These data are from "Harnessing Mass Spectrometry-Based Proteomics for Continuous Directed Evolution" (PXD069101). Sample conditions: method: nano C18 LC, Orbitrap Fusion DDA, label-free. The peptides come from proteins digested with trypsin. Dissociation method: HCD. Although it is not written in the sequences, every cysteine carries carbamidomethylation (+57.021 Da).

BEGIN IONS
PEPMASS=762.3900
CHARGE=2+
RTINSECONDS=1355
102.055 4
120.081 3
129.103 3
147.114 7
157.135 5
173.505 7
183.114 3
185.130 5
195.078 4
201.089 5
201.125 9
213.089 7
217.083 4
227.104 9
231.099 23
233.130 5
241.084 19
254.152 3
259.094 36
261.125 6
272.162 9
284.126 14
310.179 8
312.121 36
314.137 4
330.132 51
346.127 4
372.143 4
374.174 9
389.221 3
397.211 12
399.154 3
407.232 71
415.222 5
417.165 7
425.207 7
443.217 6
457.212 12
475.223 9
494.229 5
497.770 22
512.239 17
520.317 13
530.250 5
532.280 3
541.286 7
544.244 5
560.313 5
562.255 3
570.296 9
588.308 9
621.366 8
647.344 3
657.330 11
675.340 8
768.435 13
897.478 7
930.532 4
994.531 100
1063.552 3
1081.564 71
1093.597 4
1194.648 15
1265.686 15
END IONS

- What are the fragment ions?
  147.11: y1 +K | 310.18: y2 +Y | 407.23: y3 +P | 520.32: y4 +L | 621.37: y5 +T | 768.44: y6 +F | 897.48: y7 +E | 994.53: y8 +P | 497.77: y8(2+) | 1081.56: y9 +S | 541.29: y9(2+) | 1194.65: y10 +L | 1265.69: y11 +A | 259.09: b2 +EE | 330.13: b3 +A | 443.22: b4 +L | 530.25: b5 +S | 129.10: y1-H2O | 389.22: y3-H2O | 1063.55: y9-H2O | 532.28: y9-H2O(2+) | 241.08: b2-H2O | 312.12: b3-H2O | 425.21: b4-H2O | 512.24: b5-H2O | 102.06: a1 | 231.10: a2 | 415.22: a4 | 157.14: int AL-CO | 183.11: int LS-H2O | 185.13: int AL | 201.09: int EA | 201.13: int LS | 227.10: int PE | 233.13: int PY-CO | 254.15: int ALS-H2O | 261.13: int PY | 272.16: int ALS | 314.14: int SPE | 374.17: int PEF | 475.22: int PEFT | 588.31: int PEFTL | 120.08: imm. F

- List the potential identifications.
  EEALSPEFTLPYK
Chance of being right: 99%

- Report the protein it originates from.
  Pyruvate dehydrogenase E1 component subunit beta, mitochondrial (PDB1, P32473), residues 220 to 232.